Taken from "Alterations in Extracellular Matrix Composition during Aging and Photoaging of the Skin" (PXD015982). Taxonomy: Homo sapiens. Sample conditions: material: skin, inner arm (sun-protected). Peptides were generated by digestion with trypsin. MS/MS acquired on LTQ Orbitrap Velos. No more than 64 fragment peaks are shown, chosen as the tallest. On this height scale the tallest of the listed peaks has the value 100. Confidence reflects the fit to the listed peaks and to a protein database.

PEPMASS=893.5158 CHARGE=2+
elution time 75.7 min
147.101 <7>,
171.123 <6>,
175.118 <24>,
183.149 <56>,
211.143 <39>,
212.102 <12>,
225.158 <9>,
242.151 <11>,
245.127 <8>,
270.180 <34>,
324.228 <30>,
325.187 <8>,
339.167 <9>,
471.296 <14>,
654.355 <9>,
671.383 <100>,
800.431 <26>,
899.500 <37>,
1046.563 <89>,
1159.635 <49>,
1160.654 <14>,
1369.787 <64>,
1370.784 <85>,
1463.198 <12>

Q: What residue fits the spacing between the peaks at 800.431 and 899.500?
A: A difference of 99.069 is observed; it matches valine (V), residue mass 99.068.

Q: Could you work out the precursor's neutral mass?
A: In daltons, 1785.017, from (m/z − 1.00728) × 2.

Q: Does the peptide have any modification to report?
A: No, nothing to report.

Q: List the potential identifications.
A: VGIFPILFVEPNLTAR 0.99

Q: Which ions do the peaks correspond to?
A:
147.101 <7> n/a,
171.123 <6> n/a,
175.118 <24> y1,
183.149 <56> int PI-CO,
211.143 <39> int PI,
212.102 <12> int PN,
225.158 <9> n/a,
242.151 <11> n/a,
245.127 <8> int FP,
270.180 <34> b3,
324.228 <30> int PIL,
325.187 <8> int PNL,
339.167 <9> n/a,
471.296 <14> int IFPI,
654.355 <9> y6-NH3,
671.383 <100> y6,
800.431 <26> y7,
899.500 <37> y8,
1046.563 <89> y9,
1159.635 <49> y10,
1160.654 <14> n/a,
1369.787 <64> y12,
1370.784 <85> y12 isotope,
1463.198 <12> n/a